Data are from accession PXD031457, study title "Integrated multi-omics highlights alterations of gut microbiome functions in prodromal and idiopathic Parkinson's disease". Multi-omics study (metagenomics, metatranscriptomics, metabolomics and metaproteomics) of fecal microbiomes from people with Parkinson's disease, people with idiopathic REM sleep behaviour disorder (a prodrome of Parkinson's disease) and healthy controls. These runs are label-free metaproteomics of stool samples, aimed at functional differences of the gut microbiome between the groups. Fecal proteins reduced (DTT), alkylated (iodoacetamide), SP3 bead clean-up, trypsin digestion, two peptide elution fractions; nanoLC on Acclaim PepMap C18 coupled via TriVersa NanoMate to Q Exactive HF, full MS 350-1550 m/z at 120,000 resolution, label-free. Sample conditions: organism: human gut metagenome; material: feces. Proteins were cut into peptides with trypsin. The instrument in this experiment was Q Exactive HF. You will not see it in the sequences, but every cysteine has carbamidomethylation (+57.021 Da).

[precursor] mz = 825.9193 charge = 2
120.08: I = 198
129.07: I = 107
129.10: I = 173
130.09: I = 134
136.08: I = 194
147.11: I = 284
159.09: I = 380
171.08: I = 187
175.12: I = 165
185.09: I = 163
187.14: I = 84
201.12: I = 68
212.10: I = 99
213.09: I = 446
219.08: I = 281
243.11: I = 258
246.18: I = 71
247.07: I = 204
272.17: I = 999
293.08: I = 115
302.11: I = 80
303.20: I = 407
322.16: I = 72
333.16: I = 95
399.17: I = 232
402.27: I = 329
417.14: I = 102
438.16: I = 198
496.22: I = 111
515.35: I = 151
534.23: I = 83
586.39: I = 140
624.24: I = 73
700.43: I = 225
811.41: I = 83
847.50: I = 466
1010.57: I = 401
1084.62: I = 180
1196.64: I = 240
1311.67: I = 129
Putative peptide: AGNPDWYFNALVGVK
Conf.: 99%
PTMs: none
Error: +2.3 ppm
Observed mass: 1649.824 Da
Order not fixed by the main ion series: A1-G2
Annotation: 147.11 = y(1), 246.18 = y(2), 303.20 = y(3), 402.27 = y(4), 515.35 = y(5), 586.39 = y(6), 700.43 = y(7), 847.50 = y(8), 1010.57 = y(9), 1196.64 = y(10), 1311.67 = y(11), 129.07 = b(2), 243.11 = b(3), 129.10 = y(1)-H2O, 130.09 = y(1)-NH3, 438.16 = b(5)-NH3, 624.24 = b(6)-NH3, 185.09 = PD-CO internal, 212.10 = NP internal, 213.09 = PD internal, 302.11 = DW internal, 333.16 = FNA internal, 496.22 = YFNA internal, 120.08 = imm F, 136.08 = imm Y, 159.09 = imm W